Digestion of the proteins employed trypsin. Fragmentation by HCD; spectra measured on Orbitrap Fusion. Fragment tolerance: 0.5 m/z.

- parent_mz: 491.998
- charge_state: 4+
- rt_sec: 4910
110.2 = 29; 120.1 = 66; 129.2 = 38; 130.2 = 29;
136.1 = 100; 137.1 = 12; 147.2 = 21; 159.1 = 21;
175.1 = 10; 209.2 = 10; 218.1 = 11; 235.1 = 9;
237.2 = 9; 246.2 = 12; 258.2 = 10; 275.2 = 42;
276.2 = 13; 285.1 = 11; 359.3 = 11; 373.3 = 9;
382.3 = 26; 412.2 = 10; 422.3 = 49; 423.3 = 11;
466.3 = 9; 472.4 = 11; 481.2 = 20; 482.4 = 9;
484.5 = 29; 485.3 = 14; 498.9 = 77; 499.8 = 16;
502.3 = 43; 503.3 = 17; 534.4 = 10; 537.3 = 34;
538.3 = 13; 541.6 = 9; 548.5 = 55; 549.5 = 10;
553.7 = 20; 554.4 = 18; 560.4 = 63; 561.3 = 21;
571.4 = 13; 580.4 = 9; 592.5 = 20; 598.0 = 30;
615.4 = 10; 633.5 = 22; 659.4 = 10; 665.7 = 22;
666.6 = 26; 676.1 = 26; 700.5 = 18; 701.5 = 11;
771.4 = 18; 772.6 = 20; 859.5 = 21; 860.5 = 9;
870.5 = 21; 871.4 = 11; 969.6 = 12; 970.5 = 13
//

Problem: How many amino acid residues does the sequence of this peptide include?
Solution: It has 17 residues.

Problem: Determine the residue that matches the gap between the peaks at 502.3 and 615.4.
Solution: Gap 113.1: leucine or isoleucine (L/I), residue mass 113.1.

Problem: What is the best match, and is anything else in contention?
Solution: KEDELPFHVVAYDFGAK
Assignment confidence: 99%
Not ruled out: none in contention

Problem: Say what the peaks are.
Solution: 147.2 is y1 | 218.1 is y2 | 275.2 is y3 | 422.3 is y4 | 537.3 is y5 | 700.5 is y6 | 771.4 is y7 | 870.5 is y8 | 969.6 is y9 | 676.1 is y12^2+ | 258.2 is b2 | 373.3 is b3 | 502.3 is b4 | 615.4 is b5 | 859.5 is b7 | 498.9 is b8^2+ | 548.5 is b9^2+ | 598.0 is b10^2+ | 633.5 is b11^2+ | 772.6 is b13^2+ | 129.2 is y1-H2O | 120.1 is immonium F | 136.1 is immonium Y | 423.3 is y4 13C | 503.3 is b4 13C | 538.3 is y5 13C | 860.5 is b7 13C | 871.4 is y8 13C

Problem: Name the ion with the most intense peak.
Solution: The peak at m/z 136.1 is the ion immonium Y, which here means the immonium ion of tyrosine.